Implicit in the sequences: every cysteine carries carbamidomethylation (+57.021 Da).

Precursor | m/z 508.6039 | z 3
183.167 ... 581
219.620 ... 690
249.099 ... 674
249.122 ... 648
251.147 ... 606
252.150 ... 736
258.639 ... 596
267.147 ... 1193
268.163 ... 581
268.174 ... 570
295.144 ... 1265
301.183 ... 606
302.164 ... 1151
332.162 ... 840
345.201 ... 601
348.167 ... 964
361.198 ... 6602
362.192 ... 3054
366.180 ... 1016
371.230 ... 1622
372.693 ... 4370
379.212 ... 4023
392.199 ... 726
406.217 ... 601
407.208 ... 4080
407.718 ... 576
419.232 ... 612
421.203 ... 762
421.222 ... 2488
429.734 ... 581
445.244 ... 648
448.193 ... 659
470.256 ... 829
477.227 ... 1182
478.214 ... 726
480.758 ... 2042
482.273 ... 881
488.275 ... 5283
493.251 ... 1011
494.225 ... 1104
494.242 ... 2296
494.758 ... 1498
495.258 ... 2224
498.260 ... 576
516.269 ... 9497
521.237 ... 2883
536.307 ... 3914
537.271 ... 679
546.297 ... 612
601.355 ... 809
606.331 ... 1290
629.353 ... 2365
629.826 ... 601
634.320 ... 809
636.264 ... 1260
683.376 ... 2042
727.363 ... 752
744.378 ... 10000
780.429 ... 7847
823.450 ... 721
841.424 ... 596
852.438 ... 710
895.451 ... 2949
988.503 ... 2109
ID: HLQHIDPFFELK 0.99
Mods: none
Elemental formula: C73H106N18O18
Monoisotopic mass: 1522.7932 Da
Bonds covered: 7 of 11
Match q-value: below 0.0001
Protein match: Damage-control phosphatase ARMT1 (EDS130_LOCUS2681, A0A813PZX5)
Protein positions: 762-773
Observed mass: 1522.790 Da
Fragment assignments:
183.167 ... 581 <?>
219.620 ... 690 <?>
249.099 ... 674 <?>
249.122 ... 648 <?>
251.147 ... 606 <b2>
252.150 ... 736 <?>
258.639 ... 596 <b4^2>
267.147 ... 1193 <int(FF-CO)>
268.163 ... 581 <?>
268.174 ... 570 <?>
295.144 ... 1265 <int(FF)>
301.183 ... 606 <?>
302.164 ... 1151 <?>
332.162 ... 840 <?>
345.201 ... 601 <?>
348.167 ... 964 <?>
361.198 ... 6602 <b3-H2O>
362.192 ... 3054 <?>
366.180 ... 1016 <int(HID)>
371.230 ... 1622 <y3-H2O>
372.693 ... 4370 <b6^2>
379.212 ... 4023 <b3>
392.199 ... 726 <int(PFF)>
406.217 ... 601 <?>
407.208 ... 4080 <?>
407.718 ... 576 <?>
419.232 ... 612 <?>
421.203 ... 762 <?>
421.222 ... 2488 <b7^2>
429.734 ... 581 <?>
445.244 ... 648 <?>
448.193 ... 659 <?>
470.256 ... 829 <?>
477.227 ... 1182 <?>
478.214 ... 726 <?>
480.758 ... 2042 <?>
482.273 ... 881 <?>
488.275 ... 5283 <a4>
493.251 ... 1011 <?>
494.225 ... 1104 <?>
494.242 ... 2296 <?>
494.758 ... 1498 <b8^2>
495.258 ... 2224 <?>
498.260 ... 576 <b4-H2O>
516.269 ... 9497 <b4>
521.237 ... 2883 <int(PFFE)>
536.307 ... 3914 <y4>
537.271 ... 679 <int(FFEL)>
546.297 ... 612 <?>
601.355 ... 809 <a5>
606.331 ... 1290 <?>
629.353 ... 2365 <b5>
629.826 ... 601 <?>
634.320 ... 809 <int(PFFEL)>
636.264 ... 1260 <?>
683.376 ... 2042 <y5>
727.363 ... 752 <b6-NH3>
744.378 ... 10000 <b6>
780.429 ... 7847 <y6>
823.450 ... 721 <?>
841.424 ... 596 <b7>
852.438 ... 710 <?>
895.451 ... 2949 <y7>
988.503 ... 2109 <b8>

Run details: Origin (species): Adineta vaga. Recorded for this sample: material: whole animal soluble protein extract. The proteins had been digested by trypsin. Source instrument: timsTOF Pro.